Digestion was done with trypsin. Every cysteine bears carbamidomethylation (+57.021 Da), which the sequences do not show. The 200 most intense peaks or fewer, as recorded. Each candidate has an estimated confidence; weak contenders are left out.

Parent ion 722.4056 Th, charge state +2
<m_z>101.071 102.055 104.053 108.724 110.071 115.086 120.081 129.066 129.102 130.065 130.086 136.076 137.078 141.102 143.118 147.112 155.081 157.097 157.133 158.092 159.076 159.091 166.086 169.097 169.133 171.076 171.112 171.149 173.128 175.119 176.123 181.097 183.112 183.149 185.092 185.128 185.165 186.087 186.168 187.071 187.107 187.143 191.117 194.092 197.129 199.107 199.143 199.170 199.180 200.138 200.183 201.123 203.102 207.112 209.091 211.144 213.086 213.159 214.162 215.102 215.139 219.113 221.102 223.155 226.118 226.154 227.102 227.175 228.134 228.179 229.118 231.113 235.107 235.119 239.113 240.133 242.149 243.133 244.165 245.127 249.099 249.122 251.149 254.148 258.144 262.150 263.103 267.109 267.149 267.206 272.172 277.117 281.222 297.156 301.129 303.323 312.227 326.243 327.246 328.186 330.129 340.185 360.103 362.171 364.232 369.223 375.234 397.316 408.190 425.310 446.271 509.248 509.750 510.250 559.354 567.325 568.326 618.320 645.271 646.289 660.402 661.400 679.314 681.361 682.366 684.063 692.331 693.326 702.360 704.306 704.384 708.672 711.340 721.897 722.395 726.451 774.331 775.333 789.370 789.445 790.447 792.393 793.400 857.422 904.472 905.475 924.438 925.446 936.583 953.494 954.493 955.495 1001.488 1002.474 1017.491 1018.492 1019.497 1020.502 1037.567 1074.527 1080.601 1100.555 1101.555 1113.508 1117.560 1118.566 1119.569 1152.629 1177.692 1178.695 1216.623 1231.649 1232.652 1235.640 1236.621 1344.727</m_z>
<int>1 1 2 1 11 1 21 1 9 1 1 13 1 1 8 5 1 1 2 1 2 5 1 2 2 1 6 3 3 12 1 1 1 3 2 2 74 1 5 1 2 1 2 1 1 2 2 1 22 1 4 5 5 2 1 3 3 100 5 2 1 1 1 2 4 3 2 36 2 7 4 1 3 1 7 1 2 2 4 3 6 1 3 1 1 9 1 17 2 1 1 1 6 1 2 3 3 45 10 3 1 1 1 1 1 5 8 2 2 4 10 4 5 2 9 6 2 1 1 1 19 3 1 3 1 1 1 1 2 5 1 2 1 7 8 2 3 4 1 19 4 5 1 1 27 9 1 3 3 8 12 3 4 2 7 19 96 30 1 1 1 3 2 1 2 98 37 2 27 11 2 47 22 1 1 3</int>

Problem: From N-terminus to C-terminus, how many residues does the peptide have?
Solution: Residue count: 13.

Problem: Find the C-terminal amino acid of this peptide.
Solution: The residue is arginine (R).

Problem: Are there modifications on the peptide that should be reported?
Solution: No, none to report.

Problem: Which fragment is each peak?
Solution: [(175.119, "y_1"), (262.150, "y_2"), (375.234, "y_3"), (446.271, "y_4"), (559.354, "y_5"), (660.402, "y_6"), (789.445, "y_7"), (904.472, "y_8"), (1019.497, "y_9"), (1118.566, "y_10"), (1231.649, "y_11"), (1344.727, "y_12"), (213.159, "b_2"), (326.243, "b_3"), (425.310, "b_4"), (158.092, "y_1-NH3"), (245.127, "y_2-NH3"), (1001.488, "y_9-H2O"), (1002.474, "y_9-NH3"), (1100.555, "y_10-H2O"), (185.165, "a_2"), (397.316, "a_4"), (157.133, "int LA-CO"), (173.128, "int LS-CO"), (183.112, "int LS-H2O"), (185.128, "int LA"), (187.107, "int VD-CO"), (187.143, "int TL-CO"), (197.129, "int TL-H2O"), (199.180, "int LI-CO"), (201.123, "int LS"), (215.102, "int VD"), (215.139, "int TL"), (227.175, "int LI"), (328.186, "int IVD"), (330.129, "int VDD"), (360.103, "int DDE"), (102.055, "E immonium"), (176.123, "y_1 iso1"), (186.168, "a_2 iso1"), (200.183, "int LI-CO iso1"), (214.162, "b_2 iso1"), (228.179, "int LI iso1"), (327.246, "b_3 iso1"), (661.400, "y_6 iso1"), (790.447, "y_7 iso1"), (905.475, "y_8 iso1"), (1020.502, "y_9 iso1"), (1101.555, "y_10-H2O iso1"), (1119.569, "y_10 iso1"), (1232.652, "y_11 iso1")]

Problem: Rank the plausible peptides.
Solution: VLIVDDETLALSR (secure, 99%)

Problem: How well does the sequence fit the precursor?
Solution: By calculation the m/z is 722.4063, which means an error of -1.0 ppm.